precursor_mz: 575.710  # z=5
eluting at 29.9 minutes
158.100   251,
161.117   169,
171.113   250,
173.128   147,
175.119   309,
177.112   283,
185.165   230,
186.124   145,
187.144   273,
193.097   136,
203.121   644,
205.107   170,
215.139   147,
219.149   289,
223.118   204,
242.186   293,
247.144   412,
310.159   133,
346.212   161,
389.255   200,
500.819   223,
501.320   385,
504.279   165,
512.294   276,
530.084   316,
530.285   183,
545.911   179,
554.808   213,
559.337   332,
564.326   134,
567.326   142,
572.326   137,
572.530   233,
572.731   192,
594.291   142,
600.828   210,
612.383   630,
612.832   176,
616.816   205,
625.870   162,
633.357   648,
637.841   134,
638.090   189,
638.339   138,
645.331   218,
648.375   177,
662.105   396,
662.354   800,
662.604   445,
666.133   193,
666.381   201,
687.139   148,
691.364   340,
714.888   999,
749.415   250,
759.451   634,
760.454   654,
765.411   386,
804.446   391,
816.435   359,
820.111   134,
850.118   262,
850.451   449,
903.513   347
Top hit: MATIMKRQASNLTYLEQVRQHLSR
Match probability: 90%
Modified residues: none; Theoretical neutral mass: 2873.5116 Da; Bond coverage: 7 of 23; Observed mass: 2873.514 Da; Residues whose order the peaks leave open: M1-I4, M5-N11, L15-Q20, H21-S23
Explained peaks: 175.119 y_1+, 512.294 y_4+, 616.816 b_11++, 633.357 y_10++, 714.888 y_11++, 765.411 y_12++, 820.111 y_20+++

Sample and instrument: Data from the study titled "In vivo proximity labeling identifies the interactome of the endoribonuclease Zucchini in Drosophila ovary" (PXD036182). Organism of origin: Drosophila melanogaster. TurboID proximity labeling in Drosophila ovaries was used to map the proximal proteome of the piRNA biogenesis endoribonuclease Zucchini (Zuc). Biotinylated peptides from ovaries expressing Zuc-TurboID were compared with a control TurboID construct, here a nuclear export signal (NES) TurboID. Conditions of this sample: material: ovary; genotype: transgenic Zucchini-TurboID; treatment: bait: Zucchini-TurboID; extract: streptavidin-enriched biotinylated peptides. For digestion, trypsin was used. Note that the data were acquired on Orbitrap Eclipse with HCD fragmentation.